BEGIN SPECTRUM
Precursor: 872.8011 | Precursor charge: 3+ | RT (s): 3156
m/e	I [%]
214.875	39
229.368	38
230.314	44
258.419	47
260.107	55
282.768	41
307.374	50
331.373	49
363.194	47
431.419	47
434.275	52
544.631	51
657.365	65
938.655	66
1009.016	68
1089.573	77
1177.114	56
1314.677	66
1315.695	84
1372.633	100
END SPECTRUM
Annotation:
  1089.57 y10
  1314.68 y12
  657.37 y6
Ranking:
1. LTSVTALSTISDLPQGIFDNAPTVR - 0.60

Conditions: This sample is of Thermochaetoides thermophila origin. Conditions of this sample: material: purified mitochondrial complex I. The peptides result from digestion with trypsin. The spectra come from Orbitrap Fusion Lumos, and fragmentation was by HCD.